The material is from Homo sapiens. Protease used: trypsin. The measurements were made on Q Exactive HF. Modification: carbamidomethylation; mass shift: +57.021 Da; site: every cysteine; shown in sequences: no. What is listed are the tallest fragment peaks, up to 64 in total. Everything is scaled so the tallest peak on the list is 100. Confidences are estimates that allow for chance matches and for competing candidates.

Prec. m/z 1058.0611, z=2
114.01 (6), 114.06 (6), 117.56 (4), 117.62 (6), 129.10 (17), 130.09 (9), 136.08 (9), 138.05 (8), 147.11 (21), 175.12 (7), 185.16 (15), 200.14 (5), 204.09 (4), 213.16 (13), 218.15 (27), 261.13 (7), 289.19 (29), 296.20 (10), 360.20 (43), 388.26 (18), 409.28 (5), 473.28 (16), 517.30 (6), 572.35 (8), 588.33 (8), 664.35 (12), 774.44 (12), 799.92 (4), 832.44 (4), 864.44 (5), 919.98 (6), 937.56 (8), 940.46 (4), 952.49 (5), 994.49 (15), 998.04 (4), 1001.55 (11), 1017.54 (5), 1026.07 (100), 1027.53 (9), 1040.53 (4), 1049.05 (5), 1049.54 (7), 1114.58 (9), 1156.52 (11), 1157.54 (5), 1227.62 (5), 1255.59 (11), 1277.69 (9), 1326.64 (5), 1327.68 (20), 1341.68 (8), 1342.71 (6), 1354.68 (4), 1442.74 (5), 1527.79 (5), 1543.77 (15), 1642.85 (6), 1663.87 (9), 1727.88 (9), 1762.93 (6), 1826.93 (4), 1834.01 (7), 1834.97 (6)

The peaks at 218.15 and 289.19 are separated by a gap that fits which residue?
Subtraction gives 71.04, which matches the residue mass of alanine (A) (71.04).

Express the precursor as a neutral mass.
2114.108 Da, found by subtracting 1.00728 from the m/z and multiplying the difference by 2.

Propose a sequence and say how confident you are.
VIM(ox)IVTDGRPQDSVAEVAAK (99%)

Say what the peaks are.
147.11 y1 +K
218.15 y2 +A
289.19 y3 +A
388.26 y4 +V
517.30 y5 +E
588.33 y6 +A
774.44 y8 +SV
1114.58 y11 +PQD
1327.68 y13 +GR
664.35 y13++
1442.74 y14 +D
1543.77 y15 +T
1642.85 y16 +V
213.16 b2 +VI
360.20 b3 +M(ox)
473.28 b4 +I
572.35 b5 +V
1001.55 b9
1341.68 b12 +PQD
1527.79 b14 +SV
799.92 b15++ +A
1727.88 b16 +E
864.44 b16++
1826.93 b17 +V
129.10 y1-H2O
130.09 y1-NH3
200.14 y2-H2O
296.20 b3-CH4SO
409.28 b4-CH4SO
1277.69 b12-CH4SO
1663.87 b16-CH4SO
1762.93 b17-CH4SO
185.16 a2
1026.07 prec-CH4SO++
1049.05 prec-H2O++
1049.54 prec-NH3++
261.13 int IM(ox)

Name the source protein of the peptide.
Matrilin-2 (MATN2, O00339), residues 164 to 183.

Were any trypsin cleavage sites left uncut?
No missed cleavages.

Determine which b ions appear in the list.
b2, b3, b4, b5, b9, b12, b14, b15, b16 and b17.